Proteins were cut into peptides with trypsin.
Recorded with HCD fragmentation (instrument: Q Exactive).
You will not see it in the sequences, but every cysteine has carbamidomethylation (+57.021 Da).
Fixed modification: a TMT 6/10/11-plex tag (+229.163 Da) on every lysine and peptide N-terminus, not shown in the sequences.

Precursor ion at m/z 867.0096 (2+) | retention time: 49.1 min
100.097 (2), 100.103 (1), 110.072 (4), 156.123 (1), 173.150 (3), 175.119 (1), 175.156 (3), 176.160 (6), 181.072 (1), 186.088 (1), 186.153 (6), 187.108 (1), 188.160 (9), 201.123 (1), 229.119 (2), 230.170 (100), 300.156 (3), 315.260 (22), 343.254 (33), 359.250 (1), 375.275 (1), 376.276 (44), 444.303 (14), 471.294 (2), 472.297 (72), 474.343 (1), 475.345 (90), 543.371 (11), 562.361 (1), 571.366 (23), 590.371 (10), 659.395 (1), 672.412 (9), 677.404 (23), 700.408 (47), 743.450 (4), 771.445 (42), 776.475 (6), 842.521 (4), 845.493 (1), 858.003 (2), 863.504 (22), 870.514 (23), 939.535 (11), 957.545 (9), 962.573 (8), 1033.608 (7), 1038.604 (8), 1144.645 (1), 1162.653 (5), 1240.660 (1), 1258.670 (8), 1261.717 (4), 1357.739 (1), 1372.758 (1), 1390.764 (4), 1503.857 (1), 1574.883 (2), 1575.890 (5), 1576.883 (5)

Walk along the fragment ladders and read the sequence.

In neutral form, the 2+ precursor at m/z 867.0096 has a mass of 1732.005 Da.

y series, read from the C-terminus, beginning at water plus a proton (19.018):
y1 376.276: +357.258 = K(+229.16)
y2 475.345: +99.069 = V
y3 590.371: +115.026 = D
y4 677.404: +87.033 = S
y5 776.475: +99.071 = V
y6 863.504: +87.029 = S
y7 962.573: +99.069 = V
y8 1033.608: +71.035 = A
y9 1162.653: +129.045 = E
y10 1261.717: +99.064 = V
y11 1390.764: +129.047 = E
Taking the last y ion from MH+ leaves 342.25 = L/I with the terminal +229.16

b series, N-terminal residue first, counted from a proton (1.007):
b1 343.254: +342.247 = L/I with the terminal +229.16
b2 472.297: +129.043 = E
b3 571.366: +99.069 = V
b4 700.408: +129.042 = E
b5 771.445: +71.037 = A
b6 870.514: +99.069 = V
b7 957.545: +87.031 = S
b(n) 1258.670: +301.125 = a gap, perhaps D + W
b(n) 1357.739: +99.069 = V
End of the b ladder to MH+ - H2O: 357.26 = K(+229.16)

Peptide matched to the spectrum: LEVEAVSVSDVK, computed mass 1732.002 Da. Telling L from I takes more than these masses.

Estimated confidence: 0.99
Fragment ions: 376.276 = y1, 475.345 = y2, 590.371 = y3, 677.404 = y4, 776.475 = y5, 863.504 = y6, 962.573 = y7, 1033.608 = y8, 1162.653 = y9, 1261.717 = y10, 1390.764 = y11, 343.254 = b1, 472.297 = b2, 571.366 = b3, 700.408 = b4, 771.445 = b5, 870.514 = b6, 957.545 = b7, 1258.670 = b10, 1357.739 = b11, 359.250 = y1-NH3, 659.395 = y4-H2O, 845.493 = y6-H2O, 1144.645 = y9-H2O, 1372.758 = y11-H2O, 939.535 = b7-H2O, 1038.604 = b8-H2O, 1240.660 = b10-H2O, 315.260 = a1, 444.303 = a2, 543.371 = a3, 672.412 = a4, 743.450 = a5, 842.521 = a6, 858.003 = parent-H2O^2, 187.108 = internal VS, 201.123 = internal EV-CO, 229.119 = internal EV, 300.156 = internal VEA, 230.170 = cleaved tag